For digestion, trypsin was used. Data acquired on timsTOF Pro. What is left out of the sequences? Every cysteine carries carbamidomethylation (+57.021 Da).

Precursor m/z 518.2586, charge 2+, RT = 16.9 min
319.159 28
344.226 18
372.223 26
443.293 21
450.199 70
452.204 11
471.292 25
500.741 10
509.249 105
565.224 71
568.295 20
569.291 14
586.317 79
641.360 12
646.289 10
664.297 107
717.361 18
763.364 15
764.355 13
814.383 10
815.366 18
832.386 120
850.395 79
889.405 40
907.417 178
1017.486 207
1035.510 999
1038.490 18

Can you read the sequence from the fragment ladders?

A neutral mass of 1034.503 Da follows from the precursor at m/z 518.2586 with charge 2+.

The y ions, taken from the C-terminus, build up from water plus a proton (19.018):
y? 319.159: +300.141 = a gap consistent with H + Y, or N + W
y? 450.199: +131.040 = M
y? 565.224: +115.025 = D
y? 664.297: +99.073 = V
y? 763.364: +99.067 = V
y? 850.395: +87.031 = S
y? 907.417: +57.022 = G
Gap between the last y ion and the whole peptide (MH+): 128.09 = K

b series, N-terminal residue first, counted from a proton (1.007):
b? 372.223: +371.216 = residues not identified by this step
b? 471.292: +99.069 = V
b? 586.317: +115.025 = D
b? 717.361: +131.044 = M
b? 832.386: +115.025 = D
b? 889.405: +57.019 = G
The last b ion falls 128.09 short of MH+ minus water, which corresponds to K

For the matched peptide, KGSVVDMDGK, the calculated mass is 1034.507 Da.

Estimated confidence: 99%
Assigned peaks:
1035.51,parent
907.42,y9
832.39,b8
664.30,y6
509.25,parent-H2O(2+)
850.40,y8
586.32,b6
565.22,y5
450.20,y4
889.41,b9
319.16,y3
372.22,b4
471.29,b5
717.36,b7
815.37,b8-NH3
344.23,a4
763.36,y7
569.29,b6-NH3
646.29,y6-H2O
814.38,b8-H2O